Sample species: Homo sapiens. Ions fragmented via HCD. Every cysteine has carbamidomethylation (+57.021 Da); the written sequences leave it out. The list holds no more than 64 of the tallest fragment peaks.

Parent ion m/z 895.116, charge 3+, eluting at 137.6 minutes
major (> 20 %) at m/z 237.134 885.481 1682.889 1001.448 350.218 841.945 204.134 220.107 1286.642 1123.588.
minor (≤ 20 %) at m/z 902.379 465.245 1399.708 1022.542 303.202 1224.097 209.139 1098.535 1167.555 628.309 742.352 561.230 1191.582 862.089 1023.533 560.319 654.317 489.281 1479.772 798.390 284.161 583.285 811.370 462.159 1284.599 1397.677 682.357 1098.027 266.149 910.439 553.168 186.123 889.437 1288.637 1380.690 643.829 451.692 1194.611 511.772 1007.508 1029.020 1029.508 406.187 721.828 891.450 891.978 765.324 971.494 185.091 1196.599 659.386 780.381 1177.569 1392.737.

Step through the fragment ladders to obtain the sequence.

Precursor record: m/z 895.116 | charge 3+ | neutral mass 2682.326 Da.

For the y series, read from the C-terminus and start from water plus a proton (19.018):
y2 204.134: +185.116 = possibly G + K (order not shown)
y3 303.202: +99.068 = V
y4 489.281: +186.079 = W
y5 560.319: +71.038 = A
y6 659.386: +99.067 = V
y8 885.481: +226.095 = possibly E + P (order not shown)
y9 1022.542: +137.061 = H
y10 1123.588: +101.046 = T
y11 1286.642: +163.054 = Y
y? 1682.889: +396.247 = a gap, not read here
The last y ion falls 1000.44 short of MH+, which corresponds to a gap, not read here

b fragments, read from the N-terminus, starting with one proton (1.007):
b2 237.134: +236.127 = possibly H + V (order not shown)
b3 350.218: +113.084 = L/I
b4 465.245: +115.027 = D
b5 628.309: +163.064 = Y
b6 742.352: +114.043 = N
b7 902.379: +160.027 = C(+57.02)
b8 1001.448: +99.069 = V
b? 1284.599: +283.151 = possibly P + W (order not shown)
b? 1397.677: +113.078 = L/I

Reading, N- to C-terminus: [236.127]LDYNCV[283.151]LYTH[226.095]VAWV[185.116] (unresolved stretches are given as masses). Read L as L or I.

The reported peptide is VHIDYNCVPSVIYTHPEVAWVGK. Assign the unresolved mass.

VH accounts for the 236.127 gap (calc. 236.127).
PSV accounts for the 283.151 gap (calc. 283.153).
PE accounts for the 226.095 gap (calc. 226.095).
GK accounts for the 185.116 gap (calc. 185.116).
The whole peptide comes to 2682.326 Da, against 2682.326 measured.

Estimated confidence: near certain, 99%
Peak labels: int PS 185.091 | y2-H2O 186.123 | y2 204.134 | a2 209.139 | b2 237.134 | int VPS-H2O 266.149 | int VPS 284.161 | y3 303.202 | b3 350.218 | b7²⁺ 451.692 | b4 465.245 | y4 489.281 | y9²⁺ 511.772 | int DYNC 553.168 | y5 560.319 | int PEVAW 583.285 | b5 628.309 | y11²⁺ 643.829 | y6 659.386 | int PEVAWV 682.357 | b6 742.352 | y15²⁺ 841.945 | y22³⁺ 862.089 | y8 885.481 | p-NH3³⁺ 889.437 | b7 902.379 | y17²⁺ 971.494 | b8 1001.448 | y9 1022.542 | b19²⁺ 1098.027 | b19²⁺ iso1 1098.535 | y10 1123.588 | y20²⁺ 1167.555 | y21²⁺ 1224.097 | b11 1284.599 | y11 1286.642 | b12 1397.677 | y15 1682.889